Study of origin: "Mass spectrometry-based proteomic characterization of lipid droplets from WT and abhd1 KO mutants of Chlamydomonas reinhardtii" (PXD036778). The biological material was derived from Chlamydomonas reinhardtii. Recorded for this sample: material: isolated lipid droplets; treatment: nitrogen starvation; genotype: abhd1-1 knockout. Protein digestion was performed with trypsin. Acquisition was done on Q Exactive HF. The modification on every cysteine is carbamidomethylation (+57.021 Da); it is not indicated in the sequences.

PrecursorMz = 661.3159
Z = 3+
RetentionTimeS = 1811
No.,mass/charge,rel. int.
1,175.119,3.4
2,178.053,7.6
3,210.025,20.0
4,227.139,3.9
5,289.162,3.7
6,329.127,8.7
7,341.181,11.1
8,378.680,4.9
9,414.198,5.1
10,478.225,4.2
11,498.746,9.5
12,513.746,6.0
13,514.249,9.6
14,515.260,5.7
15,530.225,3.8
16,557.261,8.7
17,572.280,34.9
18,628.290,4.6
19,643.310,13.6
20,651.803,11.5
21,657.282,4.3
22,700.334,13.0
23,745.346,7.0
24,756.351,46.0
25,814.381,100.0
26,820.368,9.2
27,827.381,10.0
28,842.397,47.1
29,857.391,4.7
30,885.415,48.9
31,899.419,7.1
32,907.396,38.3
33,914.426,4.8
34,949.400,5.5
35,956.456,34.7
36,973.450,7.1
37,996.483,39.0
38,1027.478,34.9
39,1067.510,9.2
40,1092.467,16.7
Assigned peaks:
175.12: y1
289.16: y3
514.25: y13++
515.26: y5
557.26: b5
572.28: y6
628.29: b6
643.31: y7
700.33: y8
756.35: b7
814.38: y10
827.38: b8
885.42: y11
956.46: y12
1027.48: y13
Peptide candidates:
- VAEEQAQAQAAAGGGAGPEGGR [99%]
Modified residues: none | Molecular formula: C79H128N28O32 | Calculated monoisotopic mass: 1980.9249 Da | Precursor error: +0.5 ppm | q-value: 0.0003